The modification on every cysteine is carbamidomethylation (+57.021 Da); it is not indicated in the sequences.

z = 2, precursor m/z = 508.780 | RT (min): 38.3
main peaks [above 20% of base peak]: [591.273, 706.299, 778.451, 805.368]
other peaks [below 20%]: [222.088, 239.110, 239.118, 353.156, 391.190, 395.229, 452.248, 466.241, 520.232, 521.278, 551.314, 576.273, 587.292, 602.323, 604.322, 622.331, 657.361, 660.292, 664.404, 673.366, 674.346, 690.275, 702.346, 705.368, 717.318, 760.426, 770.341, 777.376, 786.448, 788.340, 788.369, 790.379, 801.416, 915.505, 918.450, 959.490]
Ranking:
  THNLVGTFK | 99%
Chemical formula: C46H73N13O13 | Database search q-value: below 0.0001 | Protein match: Probable mitochondrial import receptor subunit tom70 (tom70, O14217) | Taxon: Schizosaccharomyces pombe | Measured neutral mass: 1015.545 Da | Order not shown by the fragments: T7-K9
What each peak is: 239.110 is b2, 353.156 is b3, 395.229 is y3, 452.248 is y4, 466.241 is b4, 551.314 is y5, 604.322 is b6-H2O, 622.331 is b6, 664.404 is y6, 705.368 is b7-H2O, 760.426 is y7-H2O, 778.451 is y7, 915.505 is y8
Probable second peptide in the scan: VIVDAETDR (2+, m/z 509.26): 591.273 is y5, 706.299 is y6, 805.368 is y7, 918.450 is y8

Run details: The specimen is from Schizosaccharomyces pombe 927. Sample details: material: mitochondria; extract: anti-cMyc immunoprecipitate. The peptides result from digestion with trypsin. Spectra from timsTOF Pro.